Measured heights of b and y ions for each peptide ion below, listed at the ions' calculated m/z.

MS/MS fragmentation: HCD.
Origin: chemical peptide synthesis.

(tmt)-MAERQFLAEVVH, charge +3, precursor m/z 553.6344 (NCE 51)
156.077=100 (y1+)
255.145=5 (y2+)
359.199=9 (b4++)
361.211=10 (b1+)
423.229=6 (b5++)
432.248=9 (b2+)
496.763=10 (b6++)
553.305=11 (b7++)
561.290=11 (b3+)
588.823=9 (b8++)
653.345=4 (b9++)
717.392=6 (b4+)
992.518=3 (b6+)
1105.603=2 (b7+)
1176.640=2 (b8+)

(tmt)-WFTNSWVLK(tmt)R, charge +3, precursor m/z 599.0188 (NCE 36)
175.119=86 (y1+)
416.250=43 (b1+)
563.318=29 (b2+)
616.869=29 (y8++)
664.366=14 (b3+)
690.404=100 (y9++)
778.409=29 (b4+)
810.969=71 (b9++)
865.441=71 (b5+)
1051.520=29 (b6+)
1232.731=14 (y8+)
1379.800=14 (y9+)

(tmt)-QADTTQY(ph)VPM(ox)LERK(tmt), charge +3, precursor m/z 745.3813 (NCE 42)
266.692=25 (y2++)
331.213=8 (y3++)
358.229=88 (b1+)
376.276=72 (y1+)
387.755=24 (y4++)
429.266=44 (b2+)
509.799=7 (y6++)
532.377=12 (y2+)
544.293=100 (b3+)
645.341=37 (b4+)
746.388=39 (b5+)
774.503=7 (y4+)
874.447=45 (b6+)
1117.476=8 (b7+)

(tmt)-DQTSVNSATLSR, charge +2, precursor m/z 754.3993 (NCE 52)
175.119=88 (y1+)
262.151=19 (y2+)
345.197=100 (b1+)
375.235=8 (y3+)
473.256=34 (b2+)
476.283=4 (y4+)
547.320=5 (y5+)
574.303=24 (b3+)
634.352=5 (y6+)
661.335=43 (b4+)
748.395=2 (y7+)
760.404=13 (b5+)
847.463=2 (y8+)
874.447=10 (b6+)
934.495=2 (y9+)
961.479=4 (b7+)

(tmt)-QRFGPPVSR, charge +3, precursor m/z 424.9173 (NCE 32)
120.081=29 (immonium F)
175.119=65 (y1+)
257.669=21 (b2++)
262.151=7 (y2+)
278.166=22 (y5++)
358.229=13 (b1+)
359.714=39 (b4++)
361.219=10 (y3+)
408.240=14 (b5++)
456.766=22 (b6++)
458.272=100 (y4+)
506.301=25 (b7++)
549.817=36 (b8++)
555.325=38 (y5+)
612.346=33 (y6+)
759.415=23 (y7+)
912.525=4 (b6+)

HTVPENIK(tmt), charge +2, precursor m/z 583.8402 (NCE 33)
239.114=50 (b2+)
338.182=21 (b3+)
376.276=15 (y1+)
415.253=15 (y5++)
464.787=6 (y6++)
489.360=4 (y2+)
603.403=8 (y3+)
732.445=5 (y4+)
791.405=1 (b7+)
829.498=100 (y5+)
928.567=21 (y6+)
1029.614=7 (y7+)

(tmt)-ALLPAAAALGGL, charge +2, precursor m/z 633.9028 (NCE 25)
132.102=5 (y1+)
189.123=11 (y2+)
246.145=21 (y3+)
359.229=37 (y4+)
430.266=16 (y5+)
527.375=32 (b3+)
695.465=21 (b5+)
766.502=37 (b6+)
837.540=42 (b7+)
908.577=100 (b8+)
1021.661=11 (b9+)

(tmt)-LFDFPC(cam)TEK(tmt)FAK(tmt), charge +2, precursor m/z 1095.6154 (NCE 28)
343.254=18 (b1+)
376.276=15 (y1+)
447.313=5 (y2+)
490.323=9 (b2+)
594.381=8 (y3+)
605.350=100 (b3+)
719.910=21 (y8++)
752.418=44 (b4+)
793.444=89 (y9++)
850.958=9 (y10++)
872.463=4 (b10++)
907.981=10 (b11++)
924.492=6 (y11++)
951.639=10 (y4+)
1239.592=6 (b8+)
1438.813=11 (y8+)
1585.881=21 (y9+)

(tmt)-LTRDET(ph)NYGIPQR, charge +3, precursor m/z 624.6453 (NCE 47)
175.119=100 (y1+)
200.619=7 (y3++)
300.705=11 (b3++)
303.178=9 (y2+)
343.254=26 (b1+)
358.219=36 (b4++)
400.230=68 (y3+)
422.740=13 (b5++)
444.302=12 (b2+)
570.336=26 (y5+)
715.430=5 (b4+)
733.399=10 (y6+)
847.442=7 (y7+)

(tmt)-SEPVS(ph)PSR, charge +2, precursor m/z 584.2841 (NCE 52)
175.119=59 (y1+)
262.151=4 (y2+)
317.202=37 (b1+)
359.204=26 (y3+)
446.245=100 (b2+)
543.298=19 (b3+)
642.366=12 (b4+)